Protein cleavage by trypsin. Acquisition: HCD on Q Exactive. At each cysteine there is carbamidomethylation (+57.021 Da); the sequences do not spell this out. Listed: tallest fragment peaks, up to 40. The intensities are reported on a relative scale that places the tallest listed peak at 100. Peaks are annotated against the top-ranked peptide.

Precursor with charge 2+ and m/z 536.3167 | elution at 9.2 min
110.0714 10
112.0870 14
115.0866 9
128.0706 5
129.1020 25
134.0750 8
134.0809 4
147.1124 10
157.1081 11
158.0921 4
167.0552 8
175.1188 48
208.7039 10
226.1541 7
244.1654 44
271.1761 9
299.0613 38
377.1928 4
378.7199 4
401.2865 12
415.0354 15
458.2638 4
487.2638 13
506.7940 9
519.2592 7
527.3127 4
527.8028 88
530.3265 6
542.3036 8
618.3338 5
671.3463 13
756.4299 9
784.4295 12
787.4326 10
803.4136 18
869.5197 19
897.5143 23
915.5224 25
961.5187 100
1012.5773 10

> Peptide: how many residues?
The peptide is 8 residues long.

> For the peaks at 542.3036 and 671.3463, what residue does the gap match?
The interval measures 129.0427 and matches glutamate (E), residue mass 129.0426.

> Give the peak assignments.
175.1188 (y1); 401.2865 (y3); 530.3265 (y4); 787.4326 (y6); 915.5224 (y7); 458.2638 (y7^2+); 542.3036 (b4); 671.3463 (b5); 784.4295 (b6); 897.5143 (b7); 157.1081 (y1-H2O); 158.0921 (y1-NH3); 271.1761 (y2-NH3); 756.4299 (a6); 869.5197 (a7); 527.3127 (p-H2O^2+); 527.8028 (p-NH3^2+); 112.0870 (imm. R-NH3)

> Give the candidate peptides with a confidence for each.
RKQEELLR
Confidence: 0.99

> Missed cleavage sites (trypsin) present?
2 found, after R1 and K2.

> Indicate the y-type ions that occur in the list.
y1, y3, y4, y6 and y7.

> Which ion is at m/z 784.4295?
m/z 784.4295, ion b6, the first 6 residues (RKQEEL), charge 1+.